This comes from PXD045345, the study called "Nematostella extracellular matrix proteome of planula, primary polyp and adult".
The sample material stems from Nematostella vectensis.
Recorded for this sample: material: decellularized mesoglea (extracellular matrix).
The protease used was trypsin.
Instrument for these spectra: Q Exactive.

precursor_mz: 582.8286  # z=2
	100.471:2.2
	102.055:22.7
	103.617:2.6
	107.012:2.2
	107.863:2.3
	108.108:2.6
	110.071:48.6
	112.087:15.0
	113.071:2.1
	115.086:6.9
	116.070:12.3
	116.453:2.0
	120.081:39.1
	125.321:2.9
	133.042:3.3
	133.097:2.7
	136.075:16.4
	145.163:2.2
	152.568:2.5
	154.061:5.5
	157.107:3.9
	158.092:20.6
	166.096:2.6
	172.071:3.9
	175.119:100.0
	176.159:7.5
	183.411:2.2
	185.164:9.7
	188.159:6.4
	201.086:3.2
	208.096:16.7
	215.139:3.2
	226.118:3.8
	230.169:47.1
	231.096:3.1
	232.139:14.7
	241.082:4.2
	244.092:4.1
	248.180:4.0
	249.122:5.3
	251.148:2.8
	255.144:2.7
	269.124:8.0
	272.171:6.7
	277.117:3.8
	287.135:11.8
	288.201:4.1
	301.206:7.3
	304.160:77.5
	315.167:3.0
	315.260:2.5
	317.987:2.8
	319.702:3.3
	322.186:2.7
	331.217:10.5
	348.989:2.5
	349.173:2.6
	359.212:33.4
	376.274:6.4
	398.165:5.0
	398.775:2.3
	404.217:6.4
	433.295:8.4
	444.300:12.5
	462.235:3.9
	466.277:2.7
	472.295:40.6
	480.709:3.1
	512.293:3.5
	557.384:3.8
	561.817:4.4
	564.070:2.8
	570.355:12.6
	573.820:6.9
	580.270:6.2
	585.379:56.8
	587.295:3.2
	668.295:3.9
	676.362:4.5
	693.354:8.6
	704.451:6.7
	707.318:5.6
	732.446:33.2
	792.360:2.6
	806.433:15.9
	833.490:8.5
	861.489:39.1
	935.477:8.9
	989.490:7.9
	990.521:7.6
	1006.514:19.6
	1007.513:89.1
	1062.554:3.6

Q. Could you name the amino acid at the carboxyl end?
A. R, that is, arginine.

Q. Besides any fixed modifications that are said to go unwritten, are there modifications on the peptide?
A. Yes, report a TMT 6/10/11-plex tag on the N-terminus.

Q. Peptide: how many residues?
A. 7 residues.

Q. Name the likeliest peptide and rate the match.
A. [+229.1629]-EILFEER [firm]

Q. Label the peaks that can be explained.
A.
y1+: 175.12
y2+: 304.16
y4+: 580.27
y5+: 693.35
y6+: 806.43
b1+: 359.21
b2+: 472.30
b3+: 585.38
b4+: 732.45
b5+: 861.49
y1-H2O+: 157.11
y1-NH3+: 158.09
y2-NH3+: 287.14
a1+: 331.22
a2+: 444.30
a3+: 557.38
a4+: 704.45
a5+: 833.49
precursor-H2O++: 573.82
internal FE-CO: 249.12
internal FE: 277.12
immonium E: 102.06
immonium R-NH3: 112.09
immonium F: 120.08
tag ion: 230.17

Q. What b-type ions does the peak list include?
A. b1, b2, b3, b4 and b5.

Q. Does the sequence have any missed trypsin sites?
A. No site was missed.